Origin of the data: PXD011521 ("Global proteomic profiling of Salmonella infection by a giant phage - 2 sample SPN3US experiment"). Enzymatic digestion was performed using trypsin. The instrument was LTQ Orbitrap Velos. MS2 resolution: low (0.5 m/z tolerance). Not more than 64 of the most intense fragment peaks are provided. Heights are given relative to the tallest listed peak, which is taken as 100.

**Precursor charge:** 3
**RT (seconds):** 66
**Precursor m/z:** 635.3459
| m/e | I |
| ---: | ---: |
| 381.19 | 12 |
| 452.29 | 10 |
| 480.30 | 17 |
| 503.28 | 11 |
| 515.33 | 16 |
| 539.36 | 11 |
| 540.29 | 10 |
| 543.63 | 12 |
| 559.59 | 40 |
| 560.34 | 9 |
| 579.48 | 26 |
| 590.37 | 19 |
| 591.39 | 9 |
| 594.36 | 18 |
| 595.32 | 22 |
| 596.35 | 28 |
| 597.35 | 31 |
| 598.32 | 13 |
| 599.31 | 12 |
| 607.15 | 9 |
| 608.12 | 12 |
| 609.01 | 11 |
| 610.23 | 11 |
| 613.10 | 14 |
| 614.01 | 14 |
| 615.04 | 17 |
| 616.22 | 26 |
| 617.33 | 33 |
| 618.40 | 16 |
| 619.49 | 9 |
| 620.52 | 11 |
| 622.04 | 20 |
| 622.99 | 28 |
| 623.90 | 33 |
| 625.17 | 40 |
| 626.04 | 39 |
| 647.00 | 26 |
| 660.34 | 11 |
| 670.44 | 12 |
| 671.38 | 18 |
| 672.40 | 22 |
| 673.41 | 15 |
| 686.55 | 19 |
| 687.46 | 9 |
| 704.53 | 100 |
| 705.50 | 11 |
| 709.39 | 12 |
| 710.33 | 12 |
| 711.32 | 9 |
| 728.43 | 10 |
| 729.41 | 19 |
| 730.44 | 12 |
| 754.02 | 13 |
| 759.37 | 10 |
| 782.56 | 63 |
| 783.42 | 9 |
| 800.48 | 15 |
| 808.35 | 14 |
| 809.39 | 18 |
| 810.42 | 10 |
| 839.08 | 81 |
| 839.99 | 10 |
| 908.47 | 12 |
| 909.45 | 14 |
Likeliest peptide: QVIGVDINQHAVDIINR - near certain
Modifications: none
Calculated monoisotopic mass: 1903.0276 Da
Precursor mass error: -6.1 ppm
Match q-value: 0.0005
Fragment ions:
mz,ion
515.33,y4+
590.37,y10++
594.36,b6-H2O+
647.00,y11++
704.53,y12++
729.41,y6+
754.02,y13++
782.56,y14++
800.48,y7+
839.08,y15++